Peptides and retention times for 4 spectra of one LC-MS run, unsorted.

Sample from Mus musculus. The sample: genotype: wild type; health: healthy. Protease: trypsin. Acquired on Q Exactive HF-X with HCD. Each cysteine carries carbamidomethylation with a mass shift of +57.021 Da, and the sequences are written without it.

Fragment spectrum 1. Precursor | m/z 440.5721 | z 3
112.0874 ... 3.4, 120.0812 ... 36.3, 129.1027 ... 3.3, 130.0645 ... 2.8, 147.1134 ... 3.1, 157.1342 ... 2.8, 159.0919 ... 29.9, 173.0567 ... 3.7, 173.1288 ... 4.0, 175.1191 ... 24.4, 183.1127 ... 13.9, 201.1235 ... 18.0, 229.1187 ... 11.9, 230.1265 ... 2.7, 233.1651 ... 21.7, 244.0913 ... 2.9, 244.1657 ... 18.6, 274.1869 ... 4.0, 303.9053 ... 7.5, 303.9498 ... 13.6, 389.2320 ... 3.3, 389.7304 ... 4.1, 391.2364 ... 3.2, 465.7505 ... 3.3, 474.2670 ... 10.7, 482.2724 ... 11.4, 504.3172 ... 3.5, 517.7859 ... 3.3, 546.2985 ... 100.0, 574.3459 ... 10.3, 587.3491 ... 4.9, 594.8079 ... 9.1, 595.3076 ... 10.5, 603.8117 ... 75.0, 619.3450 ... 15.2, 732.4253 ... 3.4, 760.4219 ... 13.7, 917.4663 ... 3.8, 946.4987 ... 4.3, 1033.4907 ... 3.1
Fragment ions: 112.0874 Imm-R-NH3, 120.0812 Imm-F, 159.0919 Imm-W, 173.0567 internal-DG, 175.1191 y1, 201.1235 a2, 229.1187 b2, 244.0913 internal-DGA, 389.2320 y5 2+, 482.2724 y6 2+, 517.7859 y7 2+, 546.2985 y8 2+, 574.3459 y4-NH3, 594.8079 y9-H2O 2+, 595.3076 y9-H2O 2+ M+1, 603.8117 y9 2+, 760.4219 y5-NH3, 946.4987 y6-NH3
Leading candidate: LDGAWWFLRR - 99%
tR = 95.7 min

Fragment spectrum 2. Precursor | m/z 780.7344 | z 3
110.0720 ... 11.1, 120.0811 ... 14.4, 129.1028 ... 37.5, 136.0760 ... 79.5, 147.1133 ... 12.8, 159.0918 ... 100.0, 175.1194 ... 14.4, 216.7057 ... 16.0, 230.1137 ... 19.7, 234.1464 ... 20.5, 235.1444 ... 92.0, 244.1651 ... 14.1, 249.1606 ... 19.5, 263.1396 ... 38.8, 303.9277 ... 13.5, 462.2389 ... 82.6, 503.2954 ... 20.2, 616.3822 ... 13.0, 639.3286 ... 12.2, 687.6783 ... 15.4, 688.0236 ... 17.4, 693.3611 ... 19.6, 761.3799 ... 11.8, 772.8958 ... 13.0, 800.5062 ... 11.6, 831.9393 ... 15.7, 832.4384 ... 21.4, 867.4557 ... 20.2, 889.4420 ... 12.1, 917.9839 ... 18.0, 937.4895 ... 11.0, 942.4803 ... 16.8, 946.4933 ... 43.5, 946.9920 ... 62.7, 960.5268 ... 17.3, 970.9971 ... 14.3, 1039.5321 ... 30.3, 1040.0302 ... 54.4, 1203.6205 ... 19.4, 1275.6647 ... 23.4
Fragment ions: 110.0720 Imm-H, 120.0811 Imm-F, 129.1028 y1-H2O, 136.0760 Imm-Y, 147.1133 y1, 159.0918 Imm-W, 230.1137 internal-GTA, 234.1464 y2, 235.1444 a2, 263.1396 b2, 462.2389 y4, 693.3611 y19 3+, 772.8958 y14-NH3 2+, 831.9393 y15 2+, 832.4384 y15 2+ M+1, 867.4557 y16 2+, 917.9839 y17 2+, 937.4895 y18-H2O 2+, 942.4803 y8, 946.4933 y18 2+, 946.9920 y18 2+ M+1, 1039.5321 y19 2+, 1040.0302 y19 2+ M+1, 1275.6647 y11
Leading candidate: VYWGTATTGKPHVAYFVPMSK - 99%
Likely co-fragmented peptide: GDSVDQCALIQSIR/2 at m/z 781.38, with 175.1194 y1, 503.2954 y4, 616.3822 y5, 800.5062 y7, 960.5268 y8, 1203.6205 y10
tR = 77.9 min

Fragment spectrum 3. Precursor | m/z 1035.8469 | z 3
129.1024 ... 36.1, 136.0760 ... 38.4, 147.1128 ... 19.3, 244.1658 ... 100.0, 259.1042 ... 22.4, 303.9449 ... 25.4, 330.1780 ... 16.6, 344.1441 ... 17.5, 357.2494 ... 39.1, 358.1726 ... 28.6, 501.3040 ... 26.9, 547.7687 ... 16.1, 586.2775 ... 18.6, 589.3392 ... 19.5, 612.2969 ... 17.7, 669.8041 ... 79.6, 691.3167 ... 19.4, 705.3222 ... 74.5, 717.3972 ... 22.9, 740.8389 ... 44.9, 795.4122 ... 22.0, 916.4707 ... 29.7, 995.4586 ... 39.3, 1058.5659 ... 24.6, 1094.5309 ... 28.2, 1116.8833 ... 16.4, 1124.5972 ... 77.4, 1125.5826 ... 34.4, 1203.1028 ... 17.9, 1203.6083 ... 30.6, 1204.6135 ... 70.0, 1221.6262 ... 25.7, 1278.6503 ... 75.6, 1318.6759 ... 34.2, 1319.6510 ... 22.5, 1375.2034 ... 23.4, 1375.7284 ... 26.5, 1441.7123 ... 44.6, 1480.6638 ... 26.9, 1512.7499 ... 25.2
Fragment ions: 129.1024 y1-H2O, 136.0760 Imm-Y, 147.1128 y1, 244.1658 y2, 344.1441 internal-VED, 357.2494 y3, 547.7687 b10 2+, 589.3392 y5, 669.8041 b12 2+, 705.3222 b13 2+, 717.3972 y6, 740.8389 b14 2+, 995.4586 b9, 1058.5659 y9, 1094.5309 b10, 1203.6083 y10-H2O, 1204.6135 y10-NH3, 1221.6262 y10, 1278.6503 y11, 1441.7123 y12, 1480.6638 b14, 1512.7499 y13
Leading candidate: ADVIHACDIVEDAAIAYGYNNIQMTLPK - 90%
tR = 110.5 min

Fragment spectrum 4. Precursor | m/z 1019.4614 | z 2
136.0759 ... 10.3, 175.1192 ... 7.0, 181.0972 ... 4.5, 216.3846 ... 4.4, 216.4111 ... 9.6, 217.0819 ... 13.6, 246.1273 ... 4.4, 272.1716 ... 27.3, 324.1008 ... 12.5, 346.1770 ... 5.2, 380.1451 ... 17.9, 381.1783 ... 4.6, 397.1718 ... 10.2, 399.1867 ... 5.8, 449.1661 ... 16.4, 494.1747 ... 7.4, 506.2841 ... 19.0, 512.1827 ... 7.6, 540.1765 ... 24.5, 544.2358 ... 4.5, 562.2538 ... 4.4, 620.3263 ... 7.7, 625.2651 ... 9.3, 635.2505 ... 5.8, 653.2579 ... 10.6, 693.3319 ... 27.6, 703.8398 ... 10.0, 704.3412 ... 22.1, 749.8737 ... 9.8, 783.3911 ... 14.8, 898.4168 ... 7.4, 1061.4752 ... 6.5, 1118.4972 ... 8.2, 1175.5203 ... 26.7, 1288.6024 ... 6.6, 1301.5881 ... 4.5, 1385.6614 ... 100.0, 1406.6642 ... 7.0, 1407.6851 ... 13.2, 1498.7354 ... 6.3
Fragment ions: 136.0759 Imm-Y, 175.1192 y1, 217.0819 b2, 272.1716 y2, 324.1008 internal-YC, 380.1451 b3, 506.2841 y4, 512.1827 a4, 540.1765 b4, 620.3263 y5, 625.2651 a5, 635.2505 b5-H2O, 653.2579 b5, 693.3319 y12 2+, 749.8737 y13 2+, 783.3911 y6, 898.4168 y7, 1061.4752 y8, 1118.4972 y9, 1175.5203 y10, 1288.6024 y11, 1385.6614 y12, 1498.7354 y13
Leading candidate: SEYCLPLGGYDYNPHPR - 99%
tR = 76.4 min